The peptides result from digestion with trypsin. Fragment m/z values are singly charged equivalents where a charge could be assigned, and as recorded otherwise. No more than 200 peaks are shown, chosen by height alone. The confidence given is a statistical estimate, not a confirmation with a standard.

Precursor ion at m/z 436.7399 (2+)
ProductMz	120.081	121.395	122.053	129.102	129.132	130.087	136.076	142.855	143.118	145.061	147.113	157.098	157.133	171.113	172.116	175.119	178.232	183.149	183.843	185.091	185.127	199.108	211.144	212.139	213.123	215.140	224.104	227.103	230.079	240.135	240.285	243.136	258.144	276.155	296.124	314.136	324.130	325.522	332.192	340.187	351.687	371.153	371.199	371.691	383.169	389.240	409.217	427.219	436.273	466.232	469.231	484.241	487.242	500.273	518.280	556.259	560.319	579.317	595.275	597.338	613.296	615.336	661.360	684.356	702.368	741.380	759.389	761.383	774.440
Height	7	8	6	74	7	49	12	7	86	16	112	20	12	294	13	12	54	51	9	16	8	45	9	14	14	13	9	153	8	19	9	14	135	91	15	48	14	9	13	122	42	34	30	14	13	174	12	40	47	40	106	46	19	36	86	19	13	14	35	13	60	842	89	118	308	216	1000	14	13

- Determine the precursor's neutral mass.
  871.465 Da, the result of (m/z minus 1.00728) times 2.

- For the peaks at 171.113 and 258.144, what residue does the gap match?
  gap=87.031; residue=serine (S); residue mass=87.032

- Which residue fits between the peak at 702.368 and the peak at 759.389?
  The residue matching the gap of 57.021 is glycine (G), residue mass 57.021.

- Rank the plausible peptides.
  1. LGSPELEK, 0.99

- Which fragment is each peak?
  y1-18 at 129.102 | y1-17 at 130.087 | a2 at 143.118 | int GS at 145.061 | y1 at 147.113 | int SP-28 at 157.098 | b2 at 171.113 | b2 13C at 172.116 | int SP at 185.091 | int PE-28 at 199.108 | int EL-28 at 215.140 | int PE at 227.103 | b3-18 at 240.135 | int EL at 243.136 | b3 at 258.144 | y2 at 276.155 | int SPE-18 at 296.124 | int SPE at 314.136 | int PEL at 340.187 | y6^2 at 351.687 | y3 at 389.240 | int SPEL at 427.219 | b5-18 at 466.232 | int PELE at 469.231 | b5 at 484.241 | y4-18 at 500.273 | y4 at 518.280 | b6-18 at 579.317 | y5 at 615.336 | y6-18 at 684.356 | y6 at 702.368 | y7-18 at 741.380 | y7 at 759.389

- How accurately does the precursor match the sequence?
  Theory gives m/z 436.7398; the error is then +0.2 ppm.

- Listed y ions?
  y1, y2, y3, y4, y5, y6 and y7.